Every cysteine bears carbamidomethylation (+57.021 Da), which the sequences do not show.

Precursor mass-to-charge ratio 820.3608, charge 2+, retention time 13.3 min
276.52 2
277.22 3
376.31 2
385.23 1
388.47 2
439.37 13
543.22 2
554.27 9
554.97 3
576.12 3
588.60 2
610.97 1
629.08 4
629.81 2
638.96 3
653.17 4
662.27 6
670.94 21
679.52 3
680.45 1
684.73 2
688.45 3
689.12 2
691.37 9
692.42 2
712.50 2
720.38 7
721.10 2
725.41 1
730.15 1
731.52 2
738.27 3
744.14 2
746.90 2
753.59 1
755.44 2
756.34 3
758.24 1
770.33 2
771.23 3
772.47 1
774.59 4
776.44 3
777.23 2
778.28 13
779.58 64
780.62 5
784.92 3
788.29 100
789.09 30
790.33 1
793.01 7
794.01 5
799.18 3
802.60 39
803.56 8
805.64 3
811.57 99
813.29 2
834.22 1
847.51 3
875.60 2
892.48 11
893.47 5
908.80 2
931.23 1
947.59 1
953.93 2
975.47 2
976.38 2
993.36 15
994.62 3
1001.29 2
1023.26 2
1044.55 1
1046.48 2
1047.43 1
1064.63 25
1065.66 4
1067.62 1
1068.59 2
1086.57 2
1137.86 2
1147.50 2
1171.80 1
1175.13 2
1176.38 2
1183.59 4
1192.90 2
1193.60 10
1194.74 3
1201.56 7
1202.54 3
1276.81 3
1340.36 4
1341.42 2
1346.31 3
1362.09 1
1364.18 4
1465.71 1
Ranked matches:
1. EAVM[Oxidation]EATNSHDYTR [0.99]
Calculated mass: 1638.6944 Da
Explained intensity: 38%
Cleavages seen: 9 of 13
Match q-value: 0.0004
Neutral mass: 1638.707 Da
Cleavage: one end was not made by the enzyme
Assigned peaks: 439.37 y3, 554.27 y4, 576.12 b5, 670.94 y11^2, 691.37 y5, 692.42 y5 13C, 778.28 y6, 811.57 precursor-18^2, 892.48 y7, 893.47 y7 13C, 993.36 y8, 1064.63 y9, 1065.66 y9 13C, 1068.59 b10-18, 1086.57 b10, 1183.59 b11-18, 1193.60 y10, 1194.74 y10 13C, 1201.56 b11, 1202.54 b11 13C

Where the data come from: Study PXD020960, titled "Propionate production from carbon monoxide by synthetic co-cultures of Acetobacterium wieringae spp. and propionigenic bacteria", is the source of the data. Species listed for the study: Acetobacterium wieringae and Anaerotignum neopropionicum DSM 3847. Sample details: strain: Acetobacterium wieringae strain JM + Anaerotignum neopropionicum DSM 3847; material: cell pellet; treatment: carbon monoxide with 20 mM acetate; medium: basal medium with 1 mM formate, 0.1 g/L yeast extract, 20 mM acetate, CO/N2/CO2 (50:30:20) headspace; time: day 15; extract: SDS lysate, in-gel trypsin digest; fraction: gel slice 1. The proteins had been digested by trypsin. Precursors were fragmented using CID; instrument: LTQ Orbitrap. The fragment scans are low resolution (about ±0.5 m/z).